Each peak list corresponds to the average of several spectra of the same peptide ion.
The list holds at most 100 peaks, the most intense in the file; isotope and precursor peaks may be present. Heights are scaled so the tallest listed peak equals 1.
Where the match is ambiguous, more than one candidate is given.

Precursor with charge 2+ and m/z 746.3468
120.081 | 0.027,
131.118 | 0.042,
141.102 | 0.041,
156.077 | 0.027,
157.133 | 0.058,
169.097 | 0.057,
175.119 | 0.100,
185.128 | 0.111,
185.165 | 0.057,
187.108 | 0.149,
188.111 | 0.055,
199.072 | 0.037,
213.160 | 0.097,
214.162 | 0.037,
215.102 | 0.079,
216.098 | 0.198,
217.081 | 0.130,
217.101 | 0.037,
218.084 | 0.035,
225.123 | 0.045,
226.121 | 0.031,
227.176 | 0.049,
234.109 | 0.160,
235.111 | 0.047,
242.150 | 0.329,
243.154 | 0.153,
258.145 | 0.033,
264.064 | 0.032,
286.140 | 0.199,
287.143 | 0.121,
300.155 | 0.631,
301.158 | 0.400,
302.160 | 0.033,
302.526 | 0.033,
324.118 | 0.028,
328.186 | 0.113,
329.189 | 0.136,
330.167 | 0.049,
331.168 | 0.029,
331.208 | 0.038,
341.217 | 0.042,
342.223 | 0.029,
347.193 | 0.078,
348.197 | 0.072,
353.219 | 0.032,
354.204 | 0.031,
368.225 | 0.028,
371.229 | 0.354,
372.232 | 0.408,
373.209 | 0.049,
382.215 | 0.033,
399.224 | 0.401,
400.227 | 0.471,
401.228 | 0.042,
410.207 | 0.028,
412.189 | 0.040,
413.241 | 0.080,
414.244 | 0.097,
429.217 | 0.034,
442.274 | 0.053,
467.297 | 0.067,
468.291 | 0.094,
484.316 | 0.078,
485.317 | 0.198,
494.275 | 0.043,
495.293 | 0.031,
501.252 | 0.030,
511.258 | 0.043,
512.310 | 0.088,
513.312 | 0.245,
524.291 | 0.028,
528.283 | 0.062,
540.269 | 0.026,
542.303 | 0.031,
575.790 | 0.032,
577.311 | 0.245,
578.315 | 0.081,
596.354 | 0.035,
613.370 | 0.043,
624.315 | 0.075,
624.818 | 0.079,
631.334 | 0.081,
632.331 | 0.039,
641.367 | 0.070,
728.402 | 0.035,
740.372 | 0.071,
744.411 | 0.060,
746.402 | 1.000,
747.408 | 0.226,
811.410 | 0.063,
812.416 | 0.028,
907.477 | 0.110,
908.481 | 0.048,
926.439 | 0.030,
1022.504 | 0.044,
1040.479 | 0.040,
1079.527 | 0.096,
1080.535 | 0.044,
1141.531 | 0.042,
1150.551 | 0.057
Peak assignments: y_1 at 175.119; y_3 at 331.208; y_4 at 494.275; y_5 at 631.334; y_6 at 744.411; y_7 at 907.477; y_8 at 1022.504; y_9 at 1079.527; y_9 2+ at 540.269; y_10 at 1150.551; y_10 2+ at 575.790; y_11 2+ at 624.315; b_3-H2O at 324.118; a_2 at 217.081; a_2 iso1 at 218.084; y_11 2+ iso1 at 624.818; y_5 iso1 at 632.331; y_7 iso1 at 908.481; y_9 iso1 at 1080.535
Rank 1: EDPAGN(deam)YIHYGVR
How sure: good, 90%
Other candidates: none
Matched intensity: 11%
Cleavages seen: 10 of 12
Source protein: Transketolase 2 (tktB, P33570)
Order not shown by the fragments: E1-D2, G11-V12

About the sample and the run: organism=Escherichia coli. For these spectra the fragmentation method was HCD.